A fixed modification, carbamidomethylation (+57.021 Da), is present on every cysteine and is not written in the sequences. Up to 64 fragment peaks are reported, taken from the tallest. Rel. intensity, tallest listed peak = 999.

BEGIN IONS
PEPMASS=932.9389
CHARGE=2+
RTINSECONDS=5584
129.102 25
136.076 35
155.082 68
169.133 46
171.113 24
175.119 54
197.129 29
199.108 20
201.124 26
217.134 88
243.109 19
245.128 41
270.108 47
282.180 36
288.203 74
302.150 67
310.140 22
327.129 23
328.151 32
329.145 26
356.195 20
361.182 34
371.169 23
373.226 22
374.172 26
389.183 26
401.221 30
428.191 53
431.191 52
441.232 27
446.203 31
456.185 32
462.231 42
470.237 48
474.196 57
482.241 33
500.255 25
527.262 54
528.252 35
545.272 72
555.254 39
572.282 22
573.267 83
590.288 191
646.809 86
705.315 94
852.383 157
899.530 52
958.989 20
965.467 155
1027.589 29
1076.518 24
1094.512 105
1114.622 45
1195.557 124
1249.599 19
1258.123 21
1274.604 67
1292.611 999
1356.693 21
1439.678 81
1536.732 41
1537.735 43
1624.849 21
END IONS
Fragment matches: 129.10 is a2, 155.08 is internal GP, 171.11 is internal PT-CO, 175.12 is y1, 199.11 is internal PT, 217.13 is internal PF-CO, 245.13 is internal PF, 270.11 is internal DGP, 302.15 is internal GPF, 310.14 is internal PTE-H2O, 327.13 is internal GDGP, 328.15 is internal PTE, 329.15 is b4, 361.18 is y3, 441.23 is internal PTEL, 462.23 is y4, 545.27 is a6, 555.25 is b6-H2O, 572.28 is y5-H2O, 573.27 is b6, 590.29 is y5, 646.81 is y11^2, 705.32 is y6, 852.38 is y7, 965.47 is y8, 1094.51 is y9, 1195.56 is y10, 1274.60 is y11-H2O, 1292.61 is y11, 1439.68 is y12, 1536.73 is y13, 1537.74 is y13 iso1
Top hit: VGDGPFPTELFDQTGER
Estimated confidence: 0.99
PTMs: none; Molecular formula: C82H121N21O29; Calculated mass: 1863.8639 Da; Precursor error: -0.4 ppm; Matched intensity: 73%; From protein: Adenylosuccinate synthetase (purA, Q8DW14); Location: 272-288; Protein's organism: Streptococcus mutans

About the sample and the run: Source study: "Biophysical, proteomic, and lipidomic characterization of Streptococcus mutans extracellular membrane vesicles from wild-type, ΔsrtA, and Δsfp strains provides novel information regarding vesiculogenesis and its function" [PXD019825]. The sample was taken from Streptococcus mutans serotype C. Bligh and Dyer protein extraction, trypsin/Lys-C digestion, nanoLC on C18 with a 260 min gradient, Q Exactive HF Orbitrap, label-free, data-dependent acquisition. Experimental condition: material: cytoplasmic membrane; medium: Terleckyj defined medium; genotype: sfp deletion. Proteolytic enzyme: trypsin. MS used: Q Exactive HF.